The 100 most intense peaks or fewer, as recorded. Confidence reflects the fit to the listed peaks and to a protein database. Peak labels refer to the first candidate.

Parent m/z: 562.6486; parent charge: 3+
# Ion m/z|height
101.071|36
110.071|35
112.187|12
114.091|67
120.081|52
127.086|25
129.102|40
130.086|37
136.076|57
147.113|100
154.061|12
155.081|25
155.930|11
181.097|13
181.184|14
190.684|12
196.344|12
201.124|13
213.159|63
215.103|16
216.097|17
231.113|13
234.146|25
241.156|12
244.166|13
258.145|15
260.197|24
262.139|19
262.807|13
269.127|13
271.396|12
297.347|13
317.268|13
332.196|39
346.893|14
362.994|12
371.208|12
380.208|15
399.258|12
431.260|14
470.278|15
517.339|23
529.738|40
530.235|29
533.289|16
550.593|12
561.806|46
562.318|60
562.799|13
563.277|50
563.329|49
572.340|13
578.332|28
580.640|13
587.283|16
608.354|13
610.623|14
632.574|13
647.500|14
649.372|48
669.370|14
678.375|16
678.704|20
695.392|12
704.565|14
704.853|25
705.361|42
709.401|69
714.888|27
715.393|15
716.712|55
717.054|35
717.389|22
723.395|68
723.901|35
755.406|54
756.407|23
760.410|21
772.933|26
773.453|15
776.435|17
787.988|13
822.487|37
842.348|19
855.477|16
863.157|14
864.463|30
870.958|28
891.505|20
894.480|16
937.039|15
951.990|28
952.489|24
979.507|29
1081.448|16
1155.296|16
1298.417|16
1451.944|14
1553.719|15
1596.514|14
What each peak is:
m/z 147.113: y1+ +K
m/z 332.196: y3+ +GQ
m/z 431.260: y4+ +V
m/z 578.332: y5+ +F
m/z 649.372: y6+ +A
m/z 864.463: y8+ +SQ
m/z 723.395: y14++
m/z 772.933: y15++ +V
m/z 241.156: b2+ +(ac)-VV
m/z 709.401: b7+
m/z 822.487: b8+ +L
m/z 129.102: y1-H2O+
m/z 130.086: y1-NH3+
m/z 258.145: y2-NH3+
m/z 760.410: y7-NH3+
m/z 714.888: y14-NH3++
m/z 891.505: b9-H2O+
m/z 669.370: b13-NH3++
m/z 114.091: a1+
m/z 213.159: a2+
m/z 101.071: Imm-Q
m/z 120.081: Imm-F
m/z 715.393: y14-NH3++ M+1
m/z 723.901: y14++ M+1
Best hit: (ac)-VVTRGPGLSQAFVGQK [99%]
Modified residues: acetylation on the N-terminus | Calculated monoisotopic mass: 1684.9261 Da | Explained intensity: 36% | Bonds covered: 9 of 15 | Protein: Filamin-C (FLNC, Q14315) | Position in protein: 2638-2653 | Observed mass: 1684.924 Da

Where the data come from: Sample species: Homo sapiens. The protease used was trypsin. Peptides were fragmented with HCD.